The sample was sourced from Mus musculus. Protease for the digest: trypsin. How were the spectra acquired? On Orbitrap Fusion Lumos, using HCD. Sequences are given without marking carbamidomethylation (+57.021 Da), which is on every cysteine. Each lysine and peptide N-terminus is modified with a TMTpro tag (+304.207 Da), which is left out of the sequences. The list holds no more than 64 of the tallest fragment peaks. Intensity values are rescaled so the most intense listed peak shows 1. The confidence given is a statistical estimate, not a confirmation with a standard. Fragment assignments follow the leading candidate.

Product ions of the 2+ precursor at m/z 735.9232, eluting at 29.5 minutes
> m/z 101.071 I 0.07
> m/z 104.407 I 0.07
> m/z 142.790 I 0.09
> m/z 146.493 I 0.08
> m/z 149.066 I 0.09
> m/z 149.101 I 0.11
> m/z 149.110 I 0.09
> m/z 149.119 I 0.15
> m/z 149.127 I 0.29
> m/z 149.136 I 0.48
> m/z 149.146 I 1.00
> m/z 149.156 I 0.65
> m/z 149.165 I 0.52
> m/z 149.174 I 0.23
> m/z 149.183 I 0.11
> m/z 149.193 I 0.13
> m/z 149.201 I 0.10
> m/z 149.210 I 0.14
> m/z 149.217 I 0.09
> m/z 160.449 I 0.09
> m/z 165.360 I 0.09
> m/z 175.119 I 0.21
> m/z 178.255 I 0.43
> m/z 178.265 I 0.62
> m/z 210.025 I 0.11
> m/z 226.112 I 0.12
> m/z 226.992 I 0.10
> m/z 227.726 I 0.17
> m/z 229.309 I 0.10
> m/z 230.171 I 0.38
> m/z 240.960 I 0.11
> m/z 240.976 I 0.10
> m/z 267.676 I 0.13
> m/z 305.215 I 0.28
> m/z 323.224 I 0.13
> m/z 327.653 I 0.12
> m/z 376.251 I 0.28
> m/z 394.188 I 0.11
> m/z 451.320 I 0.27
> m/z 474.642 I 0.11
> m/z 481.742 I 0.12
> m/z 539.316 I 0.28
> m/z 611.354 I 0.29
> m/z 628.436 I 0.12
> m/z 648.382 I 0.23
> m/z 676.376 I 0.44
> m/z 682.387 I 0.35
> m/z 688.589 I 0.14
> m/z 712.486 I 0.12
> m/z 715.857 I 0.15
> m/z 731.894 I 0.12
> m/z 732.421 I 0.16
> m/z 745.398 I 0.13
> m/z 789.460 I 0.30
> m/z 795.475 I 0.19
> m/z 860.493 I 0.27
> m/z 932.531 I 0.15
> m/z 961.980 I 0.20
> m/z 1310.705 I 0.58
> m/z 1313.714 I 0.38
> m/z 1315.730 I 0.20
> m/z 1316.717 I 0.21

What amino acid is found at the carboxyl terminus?
It is lysine (K).

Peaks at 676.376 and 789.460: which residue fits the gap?
Difference 113.084, in line with leucine or isoleucine (L/I) (residue mass 113.084).

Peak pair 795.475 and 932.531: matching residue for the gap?
The match is histidine (H): gap 137.056, residue mass 137.059.

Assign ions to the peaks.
{"305.215": "whole tag", "376.251": "b1", "451.320": "y1", "539.316": "b2", "611.354": "y2", "648.382": "a3", "676.376": "b3", "682.387": "y3", "789.460": "b4", "795.475": "y4", "860.493": "b5", "932.531": "y5"}

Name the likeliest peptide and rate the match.
AYHLACK (prob. 0.99)

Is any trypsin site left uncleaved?
The peptide contains none.